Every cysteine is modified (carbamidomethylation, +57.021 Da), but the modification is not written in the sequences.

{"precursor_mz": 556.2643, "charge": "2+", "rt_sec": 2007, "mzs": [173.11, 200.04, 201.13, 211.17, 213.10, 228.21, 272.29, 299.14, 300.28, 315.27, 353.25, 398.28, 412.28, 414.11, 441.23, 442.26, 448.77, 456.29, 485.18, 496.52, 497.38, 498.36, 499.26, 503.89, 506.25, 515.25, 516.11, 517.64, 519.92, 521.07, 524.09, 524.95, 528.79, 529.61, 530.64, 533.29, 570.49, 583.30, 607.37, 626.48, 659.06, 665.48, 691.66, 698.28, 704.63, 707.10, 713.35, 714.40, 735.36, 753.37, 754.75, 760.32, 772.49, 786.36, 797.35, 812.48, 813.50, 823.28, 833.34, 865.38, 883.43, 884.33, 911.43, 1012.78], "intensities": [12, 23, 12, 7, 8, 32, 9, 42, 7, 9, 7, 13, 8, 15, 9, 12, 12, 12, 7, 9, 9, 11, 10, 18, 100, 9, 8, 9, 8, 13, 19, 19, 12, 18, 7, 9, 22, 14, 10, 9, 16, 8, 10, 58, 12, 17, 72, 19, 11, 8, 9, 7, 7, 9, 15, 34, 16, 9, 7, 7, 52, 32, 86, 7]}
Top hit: TVNVDYMNR (confident, 99%)
Error: +1.1 ppm
Explained intensity: 22%
Cleavages seen: 5 of 8
Taxon: Homo sapiens
Order taken from the database: T1-V2, Y6-M7, N8-R9
Fragment ions: 911.43 = y7; 698.28 = y5; 797.35 = y6; 414.11 = b4; 583.30 = y4; 173.11 = a2; 456.29 = y7^2; 201.13 = b2; 823.28 = b7; 315.27 = b3

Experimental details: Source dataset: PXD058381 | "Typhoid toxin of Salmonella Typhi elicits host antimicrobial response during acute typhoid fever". Sample from Homo sapiens. Recorded for this sample: material: blood plasma, immunodepleted of 14 abundant proteins. The digesting enzyme was trypsin. These are CID spectra acquired on LTQ Orbitrap Elite. MS2 resolution: low (0.5 m/z tolerance).